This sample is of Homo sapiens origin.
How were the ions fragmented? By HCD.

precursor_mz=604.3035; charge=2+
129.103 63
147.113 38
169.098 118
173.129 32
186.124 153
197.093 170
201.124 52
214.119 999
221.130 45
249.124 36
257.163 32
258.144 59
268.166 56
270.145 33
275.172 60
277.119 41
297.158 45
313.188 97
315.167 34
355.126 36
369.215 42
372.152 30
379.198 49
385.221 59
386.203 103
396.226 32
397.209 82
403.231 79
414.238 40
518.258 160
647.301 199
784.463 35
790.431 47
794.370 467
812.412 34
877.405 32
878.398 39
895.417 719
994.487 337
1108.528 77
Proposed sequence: VNVTFEDQQK
Assignment confidence: high, 99%
Next best: none
Theoretical neutral mass: 1206.5881 Da
Intensity explained: 91%
Bonds covered: 9 of 9
Species: Homo sapiens
Annotated peaks: [(129.10, "y1-18"), (147.11, "y1"), (173.13, "internal VT-28"), (186.12, "a2"), (197.09, "b2-17"), (201.12, "internal VT"), (214.12, "b2"), (221.13, "internal TF-28"), (249.12, "internal TF"), (257.16, "y2-18"), (258.14, "y2-17"), (275.17, "y2"), (277.12, "internal FE"), (297.16, "internal NVT-18"), (313.19, "b3"), (315.17, "internal NVT"), (372.15, "internal DQQ"), (385.22, "y3-18"), (386.20, "y3-17"), (396.23, "b4-18"), (397.21, "b4-17"), (403.23, "y3"), (414.24, "b4"), (518.26, "y4"), (647.30, "y5"), (794.37, "y6"), (877.41, "y7-18"), (878.40, "y7-17"), (895.42, "y7"), (994.49, "y8"), (1108.53, "y9")]